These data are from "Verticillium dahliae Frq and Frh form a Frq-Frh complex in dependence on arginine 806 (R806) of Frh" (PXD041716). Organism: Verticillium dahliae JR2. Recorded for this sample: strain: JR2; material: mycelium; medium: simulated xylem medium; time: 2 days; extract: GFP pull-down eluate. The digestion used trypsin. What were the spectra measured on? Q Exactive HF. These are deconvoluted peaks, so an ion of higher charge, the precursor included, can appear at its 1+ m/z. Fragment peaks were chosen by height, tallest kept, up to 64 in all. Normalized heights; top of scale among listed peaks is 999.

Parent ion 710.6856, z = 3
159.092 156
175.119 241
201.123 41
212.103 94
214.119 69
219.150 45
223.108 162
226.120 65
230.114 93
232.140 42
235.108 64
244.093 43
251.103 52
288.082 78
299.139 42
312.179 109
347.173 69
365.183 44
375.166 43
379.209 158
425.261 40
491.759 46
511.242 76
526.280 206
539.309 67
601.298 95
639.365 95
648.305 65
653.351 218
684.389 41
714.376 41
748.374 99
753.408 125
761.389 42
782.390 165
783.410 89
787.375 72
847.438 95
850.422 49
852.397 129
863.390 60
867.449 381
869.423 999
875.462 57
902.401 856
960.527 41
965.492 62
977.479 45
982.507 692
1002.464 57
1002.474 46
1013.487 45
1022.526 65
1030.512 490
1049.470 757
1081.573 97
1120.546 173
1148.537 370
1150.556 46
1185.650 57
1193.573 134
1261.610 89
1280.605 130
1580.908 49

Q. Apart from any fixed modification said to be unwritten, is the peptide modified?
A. Nope.

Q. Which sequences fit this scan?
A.
1. SDRELWDFVLSENNIHR, 99%

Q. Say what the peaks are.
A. y7 at 869.423, b7 at 902.401, b8 at 1049.470, y8 at 982.507, b9 at 1148.537, y1 at 175.119, y5 at 653.351, a9 at 1120.546, y6 at 782.390, imm. W at 159.092, y7-NH3 at 852.397, y2 at 312.179, y9 at 1081.573, b5 at 601.298, b10 at 1261.610, b6 at 787.375, y4 at 539.309, y8-NH3 at 965.492, y8^2 at 491.759, y16-NH3^2 at 1013.487, internal EN at 244.093, internal LS at 201.123, y3 at 425.261

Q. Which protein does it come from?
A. Clathrin heavy chain (BJF96_g10103, A0A2J8E1J3), residues 958 to 974.

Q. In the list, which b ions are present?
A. b5, b6, b7, b8, b9 and b10.

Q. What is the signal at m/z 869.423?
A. m/z 869.423 is due to y7, that is, the last 7 residues (SENNIHR), charge 1+.